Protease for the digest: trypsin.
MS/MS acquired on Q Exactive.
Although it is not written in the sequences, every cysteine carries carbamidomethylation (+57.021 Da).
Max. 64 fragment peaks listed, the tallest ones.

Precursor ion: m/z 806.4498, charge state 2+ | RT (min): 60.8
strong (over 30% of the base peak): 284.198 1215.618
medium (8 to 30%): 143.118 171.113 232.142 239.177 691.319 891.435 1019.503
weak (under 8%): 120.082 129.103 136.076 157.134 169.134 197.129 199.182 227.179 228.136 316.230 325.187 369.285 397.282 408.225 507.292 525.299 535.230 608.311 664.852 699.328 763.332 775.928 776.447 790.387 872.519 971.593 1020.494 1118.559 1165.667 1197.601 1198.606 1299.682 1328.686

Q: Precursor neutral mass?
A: The m/z less the proton mass (1.00728), all multiplied by 2, is 1610.885 Da.

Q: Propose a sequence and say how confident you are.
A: AVLLPVQTVGVMGDGR, 99%

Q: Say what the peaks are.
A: y12 (1215.618) | b3 (284.198) | b2 (171.113) | y7 (691.319) | y10 (1019.503) | y2 (232.142) | y9 (891.435) | a2 (143.118) | internal PVQ (325.187) | y8 (790.387) | y5 (535.230) | internal PV-CO (169.134) | y11 (1118.559) | y13 (1328.686) | internal PV (197.129) | y12++ (608.311) | b4 (397.282) | y13++ (664.852) | y12-H2O (1197.601) | internal PVQTV (525.299) | a4 (369.285) | internal VQ (228.136)

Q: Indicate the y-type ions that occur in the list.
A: y2, y5, y7, y8, y9, y10, y11, y12 and y13.

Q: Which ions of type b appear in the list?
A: b2, b3 and b4.

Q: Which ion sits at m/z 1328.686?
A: m/z: 1328.686 | Ion: y13 | Description: the last 13 residues (LPVQTVGVMGDGR), charge 1+

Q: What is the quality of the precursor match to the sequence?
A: The calculated m/z equals 806.4480; accordingly, the error equals +2.3 ppm.